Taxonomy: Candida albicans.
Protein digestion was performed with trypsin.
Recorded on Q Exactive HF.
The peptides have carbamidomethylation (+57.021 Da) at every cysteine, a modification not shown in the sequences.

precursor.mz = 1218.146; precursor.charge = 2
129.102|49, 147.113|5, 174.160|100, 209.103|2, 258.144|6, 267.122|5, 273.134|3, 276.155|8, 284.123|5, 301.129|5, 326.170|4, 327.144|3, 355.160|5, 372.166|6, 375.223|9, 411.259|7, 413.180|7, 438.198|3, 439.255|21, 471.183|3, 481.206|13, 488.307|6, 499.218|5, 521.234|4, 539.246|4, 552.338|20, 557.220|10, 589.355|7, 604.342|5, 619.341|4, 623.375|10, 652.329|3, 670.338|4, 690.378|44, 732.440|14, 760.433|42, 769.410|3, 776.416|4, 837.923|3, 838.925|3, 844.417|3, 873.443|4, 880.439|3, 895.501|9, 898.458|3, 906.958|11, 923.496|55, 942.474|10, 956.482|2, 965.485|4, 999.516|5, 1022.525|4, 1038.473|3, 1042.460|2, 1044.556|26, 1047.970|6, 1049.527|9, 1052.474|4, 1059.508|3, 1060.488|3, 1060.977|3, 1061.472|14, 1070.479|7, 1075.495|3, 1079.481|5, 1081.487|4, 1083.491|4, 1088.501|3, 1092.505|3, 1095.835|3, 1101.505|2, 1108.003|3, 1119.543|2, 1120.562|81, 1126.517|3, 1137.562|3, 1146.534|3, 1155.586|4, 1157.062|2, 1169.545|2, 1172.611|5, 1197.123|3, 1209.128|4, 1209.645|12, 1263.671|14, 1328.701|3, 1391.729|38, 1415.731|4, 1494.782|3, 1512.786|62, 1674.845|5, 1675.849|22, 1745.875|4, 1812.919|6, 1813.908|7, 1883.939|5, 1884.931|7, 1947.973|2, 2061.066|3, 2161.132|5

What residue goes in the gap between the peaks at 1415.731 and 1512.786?
The gap equals 97.055 and corresponds to proline (P), which has a residue mass of 97.053.

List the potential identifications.
[Gln->pyro-Glu]-QTILIAHYPSGVQPGEATTLVEK [very high, 99%]

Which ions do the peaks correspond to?
129.10 y1-H2O; 147.11 y1; 209.10 int(AH); 258.14 y2-H2O; 273.13 int(HY-CO); 276.16 y2; 284.12 int(PGE); 301.13 int(HY); 326.17 b3; 355.16 int(PGEA); 372.17 int(AHY); 375.22 y3; 411.26 a4; 439.26 b4; 488.31 y4; 552.34 b5; 589.36 y5; 623.38 b6; 732.44 a7; 760.43 b7; 837.92 b16 2+; 873.44 b17 2+; 895.50 a8; 906.96 y17 2+; 923.50 b8; 942.47 y18 2+; 965.49 b19-H2O 2+; 1022.53 b20-NH3 2+; 1044.56 y10; 1155.59 y11-NH3; 1172.61 y11; 1209.13 prec-H2O 2+; 1263.67 b12; 1328.70 y13; 1391.73 b13; 1415.73 y14; 1494.78 y15-H2O; 1512.79 y15; 1674.85 b16; 1675.85 y16; 1745.88 b17; 1812.92 y17; 1813.91 y17 iso1; 1883.94 y18; 1884.93 y18 iso1; 1947.97 b19; 2061.07 b20

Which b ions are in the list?
b3, b4, b5, b6, b7, b8, b12, b13, b16, b17, b19 and b20.

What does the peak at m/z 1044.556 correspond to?
m/z 1044.556 corresponds to y10, i.e. the last 10 residues (PGEATTLVEK), charge 1+.

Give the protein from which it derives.
Profilin (PFY1, P53696), residues 94 to 116.

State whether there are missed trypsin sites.
There are none.